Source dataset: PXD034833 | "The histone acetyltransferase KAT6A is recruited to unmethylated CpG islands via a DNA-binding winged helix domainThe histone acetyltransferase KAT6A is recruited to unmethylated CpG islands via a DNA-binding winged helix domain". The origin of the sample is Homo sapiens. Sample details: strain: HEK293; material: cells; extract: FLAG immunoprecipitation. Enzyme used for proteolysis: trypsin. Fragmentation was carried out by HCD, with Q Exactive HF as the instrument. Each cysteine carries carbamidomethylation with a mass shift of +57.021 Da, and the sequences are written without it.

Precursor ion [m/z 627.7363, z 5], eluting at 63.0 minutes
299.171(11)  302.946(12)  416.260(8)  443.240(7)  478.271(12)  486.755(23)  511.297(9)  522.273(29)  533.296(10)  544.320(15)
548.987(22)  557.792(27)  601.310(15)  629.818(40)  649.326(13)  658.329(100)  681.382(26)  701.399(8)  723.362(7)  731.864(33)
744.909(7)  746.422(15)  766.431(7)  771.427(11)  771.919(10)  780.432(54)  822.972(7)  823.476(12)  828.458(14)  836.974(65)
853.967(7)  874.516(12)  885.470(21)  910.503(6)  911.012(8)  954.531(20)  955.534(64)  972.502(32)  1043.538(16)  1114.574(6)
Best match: SIERFLKGQKDVSALFGGSAASGFHQQLR (confident)
Modifications: none
Backbone bonds with an ion: 17 of 28
Protein match: Histone acetyltransferase KAT6A (KAT6A, Q92794)
Residues: 120-148
Observed mass: 3133.645 Da
Stretches of unproven order: S1-L6, G8-V12, Q27-R29
Fragment ions: 416.260 -> y3+; 443.240 -> y7++; 486.755 -> y8++; 522.273 -> y9++; 544.320 -> y4+; 557.792 -> y10++; 601.310 -> y11++; 629.818 -> y12++; 649.326 -> y13-H2O++; 658.329 -> y13++; 681.382 -> y5+; 701.399 -> b12++; 731.864 -> y14++; 744.909 -> b13++; 746.422 -> b6+; 771.427 -> b14-H2O++; 771.919 -> b14-NH3++; 780.432 -> b14++; 828.458 -> y6+; 836.974 -> b15++; 874.516 -> b7+; 885.470 -> y7+; 910.503 -> b16++; 911.012 -> b16++ 13C; 972.502 -> y8+; 1043.538 -> y9+; 1114.574 -> y10+